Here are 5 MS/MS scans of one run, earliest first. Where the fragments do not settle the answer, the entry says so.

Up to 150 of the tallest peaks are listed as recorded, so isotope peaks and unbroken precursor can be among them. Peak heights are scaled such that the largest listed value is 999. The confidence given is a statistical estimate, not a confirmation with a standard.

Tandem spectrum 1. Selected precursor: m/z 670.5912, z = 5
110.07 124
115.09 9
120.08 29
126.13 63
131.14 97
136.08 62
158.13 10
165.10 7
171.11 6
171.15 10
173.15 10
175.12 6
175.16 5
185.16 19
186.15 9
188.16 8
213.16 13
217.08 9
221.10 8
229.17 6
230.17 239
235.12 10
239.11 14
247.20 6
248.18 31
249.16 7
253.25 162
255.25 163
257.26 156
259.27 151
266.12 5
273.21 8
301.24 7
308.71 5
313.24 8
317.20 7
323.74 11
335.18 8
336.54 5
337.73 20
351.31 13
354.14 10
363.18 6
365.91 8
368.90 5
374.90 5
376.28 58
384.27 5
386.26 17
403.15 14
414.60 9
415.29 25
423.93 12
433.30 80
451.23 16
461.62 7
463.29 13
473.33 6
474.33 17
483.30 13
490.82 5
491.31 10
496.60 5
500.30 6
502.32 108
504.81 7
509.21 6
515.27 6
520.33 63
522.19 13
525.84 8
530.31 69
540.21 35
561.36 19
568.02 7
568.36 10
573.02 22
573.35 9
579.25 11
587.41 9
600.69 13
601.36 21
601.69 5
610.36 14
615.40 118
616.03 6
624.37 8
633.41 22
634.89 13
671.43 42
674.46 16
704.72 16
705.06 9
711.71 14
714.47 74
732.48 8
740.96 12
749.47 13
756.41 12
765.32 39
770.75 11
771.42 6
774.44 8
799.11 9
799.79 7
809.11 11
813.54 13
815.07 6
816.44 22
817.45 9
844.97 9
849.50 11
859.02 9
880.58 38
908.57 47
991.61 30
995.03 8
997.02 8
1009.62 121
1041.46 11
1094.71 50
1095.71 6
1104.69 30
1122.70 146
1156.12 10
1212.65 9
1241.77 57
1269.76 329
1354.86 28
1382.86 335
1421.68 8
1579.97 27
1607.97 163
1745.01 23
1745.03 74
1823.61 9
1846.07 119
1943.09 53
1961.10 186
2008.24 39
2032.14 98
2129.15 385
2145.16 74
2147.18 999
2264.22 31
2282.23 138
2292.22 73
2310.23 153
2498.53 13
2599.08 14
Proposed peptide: none found

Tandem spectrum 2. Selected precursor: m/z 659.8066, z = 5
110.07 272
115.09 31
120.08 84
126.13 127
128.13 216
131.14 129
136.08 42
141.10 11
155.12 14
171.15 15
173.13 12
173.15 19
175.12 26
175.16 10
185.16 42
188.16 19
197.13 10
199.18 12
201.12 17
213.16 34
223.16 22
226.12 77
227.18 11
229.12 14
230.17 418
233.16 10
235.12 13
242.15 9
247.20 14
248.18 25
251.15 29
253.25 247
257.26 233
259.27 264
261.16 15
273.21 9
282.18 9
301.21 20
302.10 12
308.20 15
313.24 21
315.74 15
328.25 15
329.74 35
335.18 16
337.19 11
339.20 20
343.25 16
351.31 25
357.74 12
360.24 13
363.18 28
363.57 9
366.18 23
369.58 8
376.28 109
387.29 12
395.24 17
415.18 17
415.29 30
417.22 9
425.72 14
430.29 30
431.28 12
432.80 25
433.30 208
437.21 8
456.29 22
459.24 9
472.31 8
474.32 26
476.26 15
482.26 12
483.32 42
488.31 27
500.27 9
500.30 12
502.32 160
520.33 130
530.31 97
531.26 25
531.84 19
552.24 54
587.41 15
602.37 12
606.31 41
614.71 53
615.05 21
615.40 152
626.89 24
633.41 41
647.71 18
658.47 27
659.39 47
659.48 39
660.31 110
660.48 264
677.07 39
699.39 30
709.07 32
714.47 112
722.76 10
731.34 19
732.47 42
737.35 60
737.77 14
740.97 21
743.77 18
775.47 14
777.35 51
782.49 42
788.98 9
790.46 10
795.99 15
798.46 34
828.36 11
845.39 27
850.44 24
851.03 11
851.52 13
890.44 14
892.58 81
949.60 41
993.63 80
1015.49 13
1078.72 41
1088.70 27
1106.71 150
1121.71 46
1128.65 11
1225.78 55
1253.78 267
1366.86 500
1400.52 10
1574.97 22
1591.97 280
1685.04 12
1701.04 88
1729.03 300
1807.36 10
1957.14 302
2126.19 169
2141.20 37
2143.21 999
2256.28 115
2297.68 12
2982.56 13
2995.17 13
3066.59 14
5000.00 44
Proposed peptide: no reliable match

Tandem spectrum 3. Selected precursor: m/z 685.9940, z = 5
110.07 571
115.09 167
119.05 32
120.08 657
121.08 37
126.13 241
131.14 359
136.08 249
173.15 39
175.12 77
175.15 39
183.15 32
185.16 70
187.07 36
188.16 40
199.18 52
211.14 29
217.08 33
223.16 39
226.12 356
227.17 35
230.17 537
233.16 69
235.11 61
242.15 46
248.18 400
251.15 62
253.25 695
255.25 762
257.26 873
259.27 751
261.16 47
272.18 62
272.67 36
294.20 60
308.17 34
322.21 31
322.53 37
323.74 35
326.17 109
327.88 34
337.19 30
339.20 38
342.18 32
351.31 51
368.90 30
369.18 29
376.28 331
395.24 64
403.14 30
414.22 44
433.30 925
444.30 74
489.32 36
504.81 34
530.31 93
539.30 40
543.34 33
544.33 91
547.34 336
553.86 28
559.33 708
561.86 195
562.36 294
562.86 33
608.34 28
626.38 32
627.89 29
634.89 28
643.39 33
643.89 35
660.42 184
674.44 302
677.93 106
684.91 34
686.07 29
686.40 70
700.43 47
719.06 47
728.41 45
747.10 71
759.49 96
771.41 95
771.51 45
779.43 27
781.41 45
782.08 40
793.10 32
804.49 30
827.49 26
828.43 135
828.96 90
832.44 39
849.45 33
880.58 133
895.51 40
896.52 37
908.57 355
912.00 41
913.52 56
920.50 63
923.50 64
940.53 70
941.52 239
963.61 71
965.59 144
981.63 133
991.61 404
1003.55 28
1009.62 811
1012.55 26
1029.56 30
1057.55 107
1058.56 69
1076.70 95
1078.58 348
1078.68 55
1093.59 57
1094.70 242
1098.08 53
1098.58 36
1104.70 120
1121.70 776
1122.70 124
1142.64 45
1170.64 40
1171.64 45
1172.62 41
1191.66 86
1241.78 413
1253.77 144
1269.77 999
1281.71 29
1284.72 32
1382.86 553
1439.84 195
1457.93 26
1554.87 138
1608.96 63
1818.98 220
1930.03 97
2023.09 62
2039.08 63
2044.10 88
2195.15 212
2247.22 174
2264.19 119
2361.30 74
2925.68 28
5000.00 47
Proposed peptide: [TMT6plex]-SK[TMT6plex]PHTLFLPQYTDADFILVVLNGK[TMT6plex] + a sodium ion in place of a proton (+21.982 Da) (site open) - 90%
What each peak is: b7 at 1269.77, y2 at 433.30, b5 at 1009.62, immonium F at 120.08, immonium H at 110.07, b8 at 1382.86, whole tag at 230.17, a7 at 1241.78, b5-H2O at 991.61, tag reporter at 131.14, PQ internal at 226.12, b4 at 908.57, y3 at 547.34, y1 at 376.28, immonium Y at 136.08, tag reporter at 126.13, y14 at 1818.98, b15 at 2195.15, y11 at 1439.84, b6 2+ at 561.86, y4 at 660.42, y12 at 1554.87, a5 at 981.63, a4 at 880.58, b6-H2O at 1104.70, y15-NH3 at 1930.03, y5 at 759.49, y3-NH3 at 530.31, y16 at 2044.10, LF-CO internal at 233.16, b15 2+ at 1098.08, IL-CO internal at 199.18, LF internal at 261.16, b16 3+ at 781.41, b3 at 771.51, LPQ internal at 339.20, immonium F M+1 at 121.08, DA internal at 187.07, b15 2+ M+1 at 1098.58, IL internal at 227.17, TD internal at 217.08, y4-NH3 at 643.39, LP-CO internal at 183.15, b7-H2O 2+ at 626.38, b10 2+ at 804.49, LP internal at 211.14

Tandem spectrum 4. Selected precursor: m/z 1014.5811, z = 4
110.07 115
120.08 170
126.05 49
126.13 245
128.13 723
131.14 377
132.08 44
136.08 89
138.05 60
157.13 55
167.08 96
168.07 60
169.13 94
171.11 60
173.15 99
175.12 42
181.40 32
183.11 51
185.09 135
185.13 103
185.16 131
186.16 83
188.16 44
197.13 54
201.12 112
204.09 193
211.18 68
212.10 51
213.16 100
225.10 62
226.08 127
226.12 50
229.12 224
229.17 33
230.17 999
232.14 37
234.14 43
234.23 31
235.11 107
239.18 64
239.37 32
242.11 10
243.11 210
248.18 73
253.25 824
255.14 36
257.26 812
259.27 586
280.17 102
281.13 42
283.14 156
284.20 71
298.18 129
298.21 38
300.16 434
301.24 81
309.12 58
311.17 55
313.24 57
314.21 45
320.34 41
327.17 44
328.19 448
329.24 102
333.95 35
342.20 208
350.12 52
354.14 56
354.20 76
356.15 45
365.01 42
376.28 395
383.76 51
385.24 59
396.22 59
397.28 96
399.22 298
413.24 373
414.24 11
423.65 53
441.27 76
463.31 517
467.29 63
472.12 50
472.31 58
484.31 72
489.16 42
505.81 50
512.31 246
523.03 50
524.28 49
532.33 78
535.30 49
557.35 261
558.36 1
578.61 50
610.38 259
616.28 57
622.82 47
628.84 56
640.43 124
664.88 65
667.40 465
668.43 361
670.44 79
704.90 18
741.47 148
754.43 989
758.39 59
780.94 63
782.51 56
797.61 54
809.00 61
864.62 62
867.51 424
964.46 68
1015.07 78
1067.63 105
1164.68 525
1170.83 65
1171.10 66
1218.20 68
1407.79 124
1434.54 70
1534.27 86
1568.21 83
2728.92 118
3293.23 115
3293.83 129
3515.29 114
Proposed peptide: VLDLAIPVNK[TMT6plex]PGQLQSFLLSGTQNQPSLLSGFSK[TMT6plex] - 90%
What each peak is: whole tag at 230.17, y5 at 754.43, tag reporter at 128.13, y9 at 1164.68, y2 at 463.31, y4 at 667.40, b3 at 328.19, DLA internal at 300.16, y6 at 867.51, y1 at 376.28, tag reporter at 131.14, LDLA internal at 413.24, PVNK[TMT6plex] internal at 668.43, y3 at 610.38, b5 at 512.31, tag reporter at 126.13, LDL internal at 342.20, immonium F at 120.08, PGQ internal at 283.14, a2 at 185.16, PSL internal at 298.18, y8 at 1067.63, PSL-H2O internal at 280.17, b2 at 213.16, b4 at 441.27, a5 at 484.31, PGQL internal at 396.22, PVN internal at 311.17, PGQLQ internal at 524.28, LLS internal at 314.21, LAI internal at 298.21, LDLA internal M+1 at 414.24

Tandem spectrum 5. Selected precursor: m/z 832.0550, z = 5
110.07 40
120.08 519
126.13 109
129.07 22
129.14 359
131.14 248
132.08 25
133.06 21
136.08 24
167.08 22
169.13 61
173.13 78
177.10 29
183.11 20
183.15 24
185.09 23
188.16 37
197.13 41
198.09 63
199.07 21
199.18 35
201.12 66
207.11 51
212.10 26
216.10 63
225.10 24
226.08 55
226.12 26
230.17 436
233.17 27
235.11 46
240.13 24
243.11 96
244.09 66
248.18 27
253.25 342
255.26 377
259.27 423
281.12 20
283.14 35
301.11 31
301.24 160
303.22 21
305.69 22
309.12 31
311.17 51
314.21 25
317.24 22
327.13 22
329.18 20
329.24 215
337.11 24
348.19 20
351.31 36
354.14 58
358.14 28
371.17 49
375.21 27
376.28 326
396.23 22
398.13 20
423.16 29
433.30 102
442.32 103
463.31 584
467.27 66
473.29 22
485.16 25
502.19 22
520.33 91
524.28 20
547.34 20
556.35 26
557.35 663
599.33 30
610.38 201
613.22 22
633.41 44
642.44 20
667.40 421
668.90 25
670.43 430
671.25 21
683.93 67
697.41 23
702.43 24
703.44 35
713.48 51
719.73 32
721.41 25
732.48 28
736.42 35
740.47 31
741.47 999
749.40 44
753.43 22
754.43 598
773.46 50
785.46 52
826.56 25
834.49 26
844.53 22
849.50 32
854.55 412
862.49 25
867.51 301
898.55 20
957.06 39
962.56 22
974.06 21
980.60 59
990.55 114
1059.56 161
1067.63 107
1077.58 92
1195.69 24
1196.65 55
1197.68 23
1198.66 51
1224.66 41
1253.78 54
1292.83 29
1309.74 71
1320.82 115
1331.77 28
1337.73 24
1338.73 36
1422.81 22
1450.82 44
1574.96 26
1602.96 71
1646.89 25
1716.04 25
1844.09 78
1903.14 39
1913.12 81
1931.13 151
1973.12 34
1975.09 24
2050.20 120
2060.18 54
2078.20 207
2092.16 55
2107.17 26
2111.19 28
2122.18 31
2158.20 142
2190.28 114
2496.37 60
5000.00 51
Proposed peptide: [TMT6plex]-DDEDELRVLDLAIPVNRPGQIQNQQSILSGFSK[TMT6plex] via the M+3 peak - 75%; [TMT6plex]-DDEDELRVLDLAIPVNRPGQIQN[Deamidated]QQSILSGFSK[TMT6plex] via the M+2 peak - 5%
The 1 Da shift has two readings: isotope or deamidation.
What each peak is for the leading candidate: y5 at 754.43, y2 at 463.31, immonium F at 120.08, whole tag at 230.17, y4 at 667.40, tag reporter at 129.14, y1 at 376.28, y6 at 867.51, tag reporter at 131.14, y3 at 610.38, tag reporter at 126.13, y8 at 1067.63, PVNR internal at 467.27, y7 at 980.60, PVN internal at 311.17, QNQ internal at 371.17, PGQ internal at 283.14, y5-H2O at 736.42, y6-H2O at 849.50, SIL internal at 314.21, y9 at 1195.69, PGQI internal at 396.23, y3 2+ at 305.69, PGQIQ internal at 524.28, QSI internal at 329.18

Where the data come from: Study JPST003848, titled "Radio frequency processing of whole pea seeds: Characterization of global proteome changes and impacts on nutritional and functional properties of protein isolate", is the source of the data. Material from Lathyrus oleraceus subsp. oleraceus was analysed. The sample: material: seed protein isolate. Digestion of the proteins employed trypsin. What were the spectra measured on? Q Exactive.